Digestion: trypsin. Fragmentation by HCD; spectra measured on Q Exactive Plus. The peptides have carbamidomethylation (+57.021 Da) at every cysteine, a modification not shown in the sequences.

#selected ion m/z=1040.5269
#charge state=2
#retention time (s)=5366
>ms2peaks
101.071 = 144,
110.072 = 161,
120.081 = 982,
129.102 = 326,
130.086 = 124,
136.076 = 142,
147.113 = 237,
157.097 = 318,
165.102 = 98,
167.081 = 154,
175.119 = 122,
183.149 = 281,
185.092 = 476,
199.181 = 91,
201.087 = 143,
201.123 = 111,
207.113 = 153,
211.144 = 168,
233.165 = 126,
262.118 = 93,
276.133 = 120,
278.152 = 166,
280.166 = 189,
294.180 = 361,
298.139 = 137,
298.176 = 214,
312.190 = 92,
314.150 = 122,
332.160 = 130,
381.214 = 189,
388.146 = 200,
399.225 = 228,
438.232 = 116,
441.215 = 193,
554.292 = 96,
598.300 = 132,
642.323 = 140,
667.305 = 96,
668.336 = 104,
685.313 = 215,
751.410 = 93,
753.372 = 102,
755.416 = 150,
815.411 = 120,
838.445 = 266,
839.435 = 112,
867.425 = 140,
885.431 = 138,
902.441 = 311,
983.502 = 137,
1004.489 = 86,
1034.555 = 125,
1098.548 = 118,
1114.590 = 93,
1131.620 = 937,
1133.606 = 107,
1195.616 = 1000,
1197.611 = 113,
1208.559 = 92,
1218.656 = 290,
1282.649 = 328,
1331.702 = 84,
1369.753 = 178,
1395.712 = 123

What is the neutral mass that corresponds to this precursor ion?
In daltons, 2079.039, from (m/z − 1.00728) × 2.

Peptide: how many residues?
The peptide is 19 residues long.

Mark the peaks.
m/z 147.11: y(1) +K
m/z 294.18: y(2) +F
m/z 441.22: y(3) +M(ox)
m/z 668.34: y(5) +NL
m/z 815.41: y(6) +F
m/z 902.44: y(7) +S
m/z 1195.62: y(10) +PPV
m/z 1282.65: y(11) +S
m/z 185.09: b(2) +SP
m/z 298.18: b(3) +I
m/z 399.23: b(4) +T
m/z 685.31: b(7) +GND
m/z 885.43: b(9) +LS
m/z 129.10: y(1)-H2O
m/z 130.09: y(1)-NH3
m/z 751.41: y(6)-CH4SO
m/z 838.45: y(7)-CH4SO
m/z 983.50: y(8)-H2O
m/z 1131.62: y(10)-CH4SO
m/z 1218.66: y(11)-CH4SO
m/z 167.08: b(2)-H2O
m/z 280.17: b(3)-H2O
m/z 381.21: b(4)-H2O
m/z 438.23: b(5)-H2O
m/z 667.31: b(7)-H2O
m/z 867.43: b(9)-H2O
m/z 157.10: a(2)
m/z 183.15: internal-PI-CO
m/z 201.12: internal-LS
m/z 211.14: internal-PI
m/z 262.12: internal-FN
m/z 312.19: internal-PIT
m/z 388.15: internal-TGND
m/z 642.32: internal-PPVSFN
m/z 120.08: imm(F)

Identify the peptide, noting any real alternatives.
SPITGNDLSPPVSFNLM(ox)FK
ID confidence: near certain, 99%

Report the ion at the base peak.
m/z 1195.616 is y(10): the last 10 residues (PPVSFNLMFK), charge 1+.

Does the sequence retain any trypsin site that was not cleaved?
No missed sites.

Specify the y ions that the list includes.
y1, y2, y3, y5, y6, y7, y10 and y11.